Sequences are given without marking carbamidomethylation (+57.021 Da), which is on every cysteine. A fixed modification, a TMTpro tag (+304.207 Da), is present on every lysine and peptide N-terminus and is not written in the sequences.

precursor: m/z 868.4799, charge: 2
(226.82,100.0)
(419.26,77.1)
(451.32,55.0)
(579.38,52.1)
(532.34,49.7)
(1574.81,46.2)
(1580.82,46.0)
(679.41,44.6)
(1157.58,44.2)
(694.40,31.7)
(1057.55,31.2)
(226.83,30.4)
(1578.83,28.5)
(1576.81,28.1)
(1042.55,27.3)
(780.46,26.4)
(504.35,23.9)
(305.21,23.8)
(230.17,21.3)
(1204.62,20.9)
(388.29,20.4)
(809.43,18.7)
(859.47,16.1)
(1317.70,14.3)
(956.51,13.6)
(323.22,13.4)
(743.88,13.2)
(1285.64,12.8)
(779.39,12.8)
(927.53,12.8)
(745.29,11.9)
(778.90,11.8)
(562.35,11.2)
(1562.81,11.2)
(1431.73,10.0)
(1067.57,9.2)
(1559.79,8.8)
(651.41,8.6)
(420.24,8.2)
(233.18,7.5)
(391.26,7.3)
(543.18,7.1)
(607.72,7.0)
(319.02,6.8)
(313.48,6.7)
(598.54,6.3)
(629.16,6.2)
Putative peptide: NIFTFDDQK (prob. 99%)
PTMs: only the fixed ones; Chemical formula: C67[13C]14H124N14[15N]4O23; Theoretical neutral mass: 1734.9438 Da; Mass error: +0.8 ppm; Share of listed intensity explained: 57%; Backbone bonds with an ion: 8 of 8; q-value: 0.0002; Protein match: ABC-type dipeptide/oligopeptide/nickel transport systems (oppA, Q6MLN5); Protein positions: 53-61; Species: Bdellovibrio bacteriovorus; Neutral mass: 1734.945 Da
Fragment matches: {"b(1)+": 419.26, "y(1)+": 451.32, "y(2)+": 579.38, "b(2)+": 532.34, "b(3)+": 679.41, "b(7)+": 1157.58, "y(3)+": 694.40, "y(6)+": 1057.55, "b(6)+": 1042.55, "b(4)+": 780.46, "a(2)+": 504.35, "whole tag": 305.21, "y(7)+": 1204.62, "y(4)+": 809.43, "parent-H2O++": 859.47, "y(8)+": 1317.70, "y(5)+": 956.51, "b(8)+": 1285.64, "b(5)+": 927.53, "y(2)-NH3+": 562.35, "a(3)+": 651.41, "a(1)+": 391.26}

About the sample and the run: Species: Bdellovibrio bacteriovorus HD100. Sample details: strain: HD100 and K-12 MG1655; material: cell pellet; genotype: wild type; medium: Ca/HEPES buffer. The protease here was trypsin. Instrument | Orbitrap Fusion Lumos.